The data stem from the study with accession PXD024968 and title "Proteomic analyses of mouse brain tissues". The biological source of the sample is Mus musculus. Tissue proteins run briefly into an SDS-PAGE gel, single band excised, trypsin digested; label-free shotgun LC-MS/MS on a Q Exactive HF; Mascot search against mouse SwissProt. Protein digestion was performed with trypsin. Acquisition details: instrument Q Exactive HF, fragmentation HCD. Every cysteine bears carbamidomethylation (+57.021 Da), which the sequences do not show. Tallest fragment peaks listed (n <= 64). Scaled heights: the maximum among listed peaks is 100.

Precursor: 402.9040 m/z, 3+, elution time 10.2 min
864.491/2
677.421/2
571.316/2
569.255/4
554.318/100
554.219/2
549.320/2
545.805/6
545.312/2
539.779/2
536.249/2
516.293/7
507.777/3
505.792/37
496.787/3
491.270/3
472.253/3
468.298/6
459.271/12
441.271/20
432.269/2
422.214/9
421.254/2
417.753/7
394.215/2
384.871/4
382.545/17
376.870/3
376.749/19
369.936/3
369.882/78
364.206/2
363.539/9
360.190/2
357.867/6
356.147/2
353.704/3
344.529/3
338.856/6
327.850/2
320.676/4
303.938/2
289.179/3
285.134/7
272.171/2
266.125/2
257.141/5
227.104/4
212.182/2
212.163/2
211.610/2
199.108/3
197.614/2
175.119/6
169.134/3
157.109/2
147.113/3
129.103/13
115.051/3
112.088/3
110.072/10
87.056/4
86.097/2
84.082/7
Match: VPEEKRPVPR 0.99
Modifications: none
Formula: C53H91N17O15
Monoisotopic mass: 1205.6881 Da
Intensity explained: 62%
Taxon: Mus musculus
Assignments:
175.12: y1
272.17: y2
468.30: y4
376.75: y6++
441.27: y7++
505.79: y8++
554.32: y9++
369.88: y9+++
157.11: y1-H2O
432.27: y7-H2O++
496.79: y8-H2O++
545.31: y9-H2O++
545.81: y9-NH3++
169.13: a2
199.11: int. PE-CO
227.10: int. PE
356.15: int. PEE
84.08: imm. K-NH3
112.09: imm. R-NH3